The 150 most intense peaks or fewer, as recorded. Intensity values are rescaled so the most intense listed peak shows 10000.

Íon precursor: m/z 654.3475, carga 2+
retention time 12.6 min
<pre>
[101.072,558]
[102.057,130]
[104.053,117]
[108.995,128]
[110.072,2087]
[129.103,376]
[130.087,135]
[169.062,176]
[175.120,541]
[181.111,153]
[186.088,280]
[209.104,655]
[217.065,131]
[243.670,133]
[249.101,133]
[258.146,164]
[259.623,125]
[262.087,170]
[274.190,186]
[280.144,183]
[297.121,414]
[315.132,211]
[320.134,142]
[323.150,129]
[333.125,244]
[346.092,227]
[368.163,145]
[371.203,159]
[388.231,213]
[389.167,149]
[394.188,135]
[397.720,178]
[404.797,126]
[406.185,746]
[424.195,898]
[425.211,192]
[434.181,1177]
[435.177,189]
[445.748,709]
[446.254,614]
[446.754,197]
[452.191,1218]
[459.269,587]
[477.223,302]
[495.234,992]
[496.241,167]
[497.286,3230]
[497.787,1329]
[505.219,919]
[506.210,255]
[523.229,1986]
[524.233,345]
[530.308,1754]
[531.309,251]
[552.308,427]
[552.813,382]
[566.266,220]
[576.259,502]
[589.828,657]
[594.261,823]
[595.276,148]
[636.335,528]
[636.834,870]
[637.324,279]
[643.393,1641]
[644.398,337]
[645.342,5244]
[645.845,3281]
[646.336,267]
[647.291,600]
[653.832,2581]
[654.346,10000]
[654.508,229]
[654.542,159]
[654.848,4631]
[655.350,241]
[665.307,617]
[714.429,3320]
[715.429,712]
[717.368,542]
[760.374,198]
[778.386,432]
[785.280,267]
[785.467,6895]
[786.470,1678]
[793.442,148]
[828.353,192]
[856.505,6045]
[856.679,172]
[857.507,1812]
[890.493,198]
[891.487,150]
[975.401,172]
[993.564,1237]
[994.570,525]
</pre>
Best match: EGQHAAAIAANVR, confident, 99%
Modified residues: none
Chemical formula: C54H90N20O18
Monoisotopic mass: 1306.6742 Da
Explained intensity: 84%
Backbone bonds with an ion: 11 of 12
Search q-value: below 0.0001
From protein: DNA-directed RNA polymerase subunit beta (rpoB, A0A4P6HLU9)
Position in protein: 960-972
Observed mass: 1306.680 Da
What each peak is: y1 +R 175.12; y2 +V 274.19; y3 +N 388.23; y4 +A 459.27; y5 +A 530.31; y6 +I 643.39; y7 +A 714.43; y8 +A 785.47; y9 +A 856.51; y10 +H 993.56; y10^2 497.29; y12^2 +GQ 589.83; b3 +EGQ 315.13; b4 +H 452.19; b5 +A 523.23; b6 +A 594.26; b7 +A 665.31; b8 +I 778.39; y3-17 371.20; b2-18 169.06; b3-18 297.12; b4-18 434.18; b5-18 505.22; b6-18 576.26; b7-18 647.29; b8-18 760.37; a1 102.06; a4 424.20; a5 495.23; precursor-18^2 645.34; precursor^2 654.35; internal-HA-28 181.11; internal-GQ 186.09; internal-HA 209.10; internal-HAA 280.14; internal-GQH 323.15; internal-GQHA 394.19; imm Q 101.07; imm H 110.07; a5 13C 496.24; y10^2 13C 497.79; b5 13C 524.23; y5 13C 531.31; y6 13C 644.40; precursor-18^2 13C 645.85; precursor^2 13C 654.85; precursor^2 13C2 655.35; y7 13C 715.43; y8 13C 786.47; y9 13C 857.51; y10 13C 994.57

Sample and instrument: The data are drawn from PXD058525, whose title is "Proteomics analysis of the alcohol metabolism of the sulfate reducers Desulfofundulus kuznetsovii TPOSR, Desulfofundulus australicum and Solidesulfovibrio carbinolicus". Digest: trypsin. MS/MS on Orbitrap Exploris 480, fragmentation by HCD.